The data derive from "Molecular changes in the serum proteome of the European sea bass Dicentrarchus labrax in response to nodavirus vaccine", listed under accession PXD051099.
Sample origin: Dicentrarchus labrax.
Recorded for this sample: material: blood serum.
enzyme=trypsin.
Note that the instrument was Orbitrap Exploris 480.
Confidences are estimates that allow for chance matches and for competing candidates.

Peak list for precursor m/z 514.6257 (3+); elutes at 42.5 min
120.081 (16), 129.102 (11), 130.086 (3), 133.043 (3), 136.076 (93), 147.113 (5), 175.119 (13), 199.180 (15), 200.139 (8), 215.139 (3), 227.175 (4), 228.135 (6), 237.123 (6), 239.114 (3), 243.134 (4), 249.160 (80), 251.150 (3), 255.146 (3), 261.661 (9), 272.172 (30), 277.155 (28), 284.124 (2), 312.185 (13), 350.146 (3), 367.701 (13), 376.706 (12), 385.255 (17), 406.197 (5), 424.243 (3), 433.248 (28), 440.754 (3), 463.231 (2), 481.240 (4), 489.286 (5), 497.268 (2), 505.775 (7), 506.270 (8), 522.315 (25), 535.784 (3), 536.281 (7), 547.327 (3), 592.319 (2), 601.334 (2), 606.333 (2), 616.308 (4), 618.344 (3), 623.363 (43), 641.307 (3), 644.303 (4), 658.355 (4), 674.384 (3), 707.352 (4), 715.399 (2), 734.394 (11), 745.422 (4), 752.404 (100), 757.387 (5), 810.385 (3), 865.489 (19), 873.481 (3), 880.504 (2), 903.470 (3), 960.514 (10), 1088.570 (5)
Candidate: IINLQSQAEQ[+0.9840]LKR - fairly confident, 85%; another sequence or form - doubtful, 15%
Share of listed intensity explained: 11% | Bonds covered: 8 of 12 | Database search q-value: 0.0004 | Protein: B30.2/SPRY domain-containing protein (si:ch211-14a17.10, A0A8P4GA14) | Organism: Dicentrarchus labrax
Assigned peaks:
* 175.12 = y1
* 199.18 = a2
* 200.14 = y3-NH3^2+
* 227.18 = b2
* 535.78 = y9-H2O^2+
* 536.28 = y9-NH3^2+
* 592.32 = y10-H2O^2+
* 601.33 = y10^2+
* 658.36 = y11^2+
* 674.38 = y5
* 745.42 = y6
* 873.48 = y7
* 960.51 = y8
* 1088.57 = y9